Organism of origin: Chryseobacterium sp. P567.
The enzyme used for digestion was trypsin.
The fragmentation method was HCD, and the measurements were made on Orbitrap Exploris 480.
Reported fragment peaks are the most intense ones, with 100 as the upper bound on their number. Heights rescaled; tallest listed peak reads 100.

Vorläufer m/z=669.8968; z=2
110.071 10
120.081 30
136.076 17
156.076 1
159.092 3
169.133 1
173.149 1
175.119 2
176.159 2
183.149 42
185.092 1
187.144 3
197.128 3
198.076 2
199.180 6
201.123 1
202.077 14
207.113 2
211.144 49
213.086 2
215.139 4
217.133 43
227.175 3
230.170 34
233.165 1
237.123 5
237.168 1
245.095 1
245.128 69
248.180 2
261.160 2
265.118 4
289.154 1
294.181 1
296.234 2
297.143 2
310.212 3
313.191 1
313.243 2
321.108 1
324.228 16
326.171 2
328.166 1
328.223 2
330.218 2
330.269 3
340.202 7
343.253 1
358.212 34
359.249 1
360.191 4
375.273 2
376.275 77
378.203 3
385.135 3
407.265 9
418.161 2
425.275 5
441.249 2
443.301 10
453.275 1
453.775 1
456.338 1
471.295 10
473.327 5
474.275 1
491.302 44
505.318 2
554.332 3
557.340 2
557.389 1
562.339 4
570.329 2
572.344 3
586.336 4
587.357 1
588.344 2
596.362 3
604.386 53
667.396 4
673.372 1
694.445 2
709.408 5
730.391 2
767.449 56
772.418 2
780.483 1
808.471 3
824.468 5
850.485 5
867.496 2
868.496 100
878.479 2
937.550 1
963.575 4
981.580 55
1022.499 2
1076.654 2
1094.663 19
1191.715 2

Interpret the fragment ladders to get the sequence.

The precursor, m/z 669.8968 with charge state 2+, has neutral mass 1337.779 Da.

The y ions, taken from the C-terminus, build up from water plus a proton (19.018):
y1 376.275: +357.257 = K(+229.16)
y2 491.302: +115.027 = D
y3 604.386: +113.084 = L/I
y4 767.449: +163.063 = Y
y5 868.496: +101.047 = T
y6 981.580: +113.084 = L/I
y7 1094.663: +113.083 = L/I
y8 1191.715: +97.052 = P
Final y -> MH+: 147.07 = F

b ions: N-terminus first, starting mass one proton (1.007):
b2 245.128: +244.121 = a gap that could be F + P, or L/I + M
b3 358.212: +113.084 = L/I
b4 471.295: +113.083 = L/I
b5 572.344: +101.049 = T

Matched to FPIITYLDK[TMT6plex], 1337.780 Da calc. These steps cannot tell L from I.

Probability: 99%
Identified fragments:
120.081,imm. F
136.076,imm. Y
183.149,PI-CO internal
187.144,IT-CO internal
197.128,IT-H2O internal
199.180,II-CO internal
211.144,PI internal
215.139,IT internal
217.133,a(2)
227.175,II internal
230.170,intact tag
237.123,TY-CO internal
245.128,b(2)
265.118,TY internal
310.212,IIT-H2O internal
324.228,PII internal
328.223,IIT internal
330.218,a(3)
340.202,b(3)-H2O
358.212,b(3)
359.249,y(1)-NH3
360.191,ITY-H2O internal
376.275,y(1)
378.203,ITY internal
425.275,PIIT internal
443.301,a(4)
471.295,b(4)
474.275,y(2)-NH3
491.302,y(2)
554.332,b(5)-H2O
572.344,b(5)
587.357,y(3)-NH3
596.362,y(8)(2+)
604.386,y(3)
767.449,y(4)
850.485,y(5)-H2O
868.496,y(5)
963.575,y(6)-H2O
981.580,y(6)
1076.654,y(7)-H2O
1094.663,y(7)
1191.715,y(8)